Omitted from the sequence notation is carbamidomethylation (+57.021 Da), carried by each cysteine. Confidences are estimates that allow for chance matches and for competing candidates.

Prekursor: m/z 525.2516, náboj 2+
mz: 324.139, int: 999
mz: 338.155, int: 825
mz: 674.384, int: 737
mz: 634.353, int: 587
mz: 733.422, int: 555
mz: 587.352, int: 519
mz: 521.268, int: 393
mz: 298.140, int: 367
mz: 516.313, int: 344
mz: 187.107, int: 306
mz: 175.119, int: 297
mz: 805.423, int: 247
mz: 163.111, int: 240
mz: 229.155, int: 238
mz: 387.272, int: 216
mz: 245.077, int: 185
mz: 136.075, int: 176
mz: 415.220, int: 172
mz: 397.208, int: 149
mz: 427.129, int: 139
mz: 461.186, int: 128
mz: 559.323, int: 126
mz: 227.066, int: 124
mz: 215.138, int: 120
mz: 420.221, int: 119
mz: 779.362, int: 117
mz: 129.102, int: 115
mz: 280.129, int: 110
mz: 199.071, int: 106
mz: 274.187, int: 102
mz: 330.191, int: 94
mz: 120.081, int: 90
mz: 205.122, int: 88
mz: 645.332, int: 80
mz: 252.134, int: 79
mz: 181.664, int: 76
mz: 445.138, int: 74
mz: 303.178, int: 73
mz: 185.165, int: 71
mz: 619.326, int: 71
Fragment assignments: 175.119 y(1), 274.187 y(2), 387.272 y(3), 516.313 y(4), 587.352 y(5), 674.384 y(6), 805.423 y(7), 245.077 b(2), 227.066 b(2)-H2O, 445.138 b(4)-H2O
Top candidate: EDMSAELVR (0.99)
Modifications: none
Chemical formula: C42H72N12O17S
Monoisotopic mass: 1048.4859 Da
Precursor error: +2.6 ppm
Cleavages seen: 7 of 8
Protein match: Phosphomethylpyrimidine synthase (thiC, P9WG79)
Protein positions: 103-111
Observed mass: 1048.489 Da
Residues whose order the peaks leave open: E1-D2

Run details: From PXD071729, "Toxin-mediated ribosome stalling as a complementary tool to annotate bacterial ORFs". Sample origin: Mycobacterium tuberculosis H37Rv. The protease here was trypsin. Tandem mass spectra were obtained on Orbitrap Eclipse.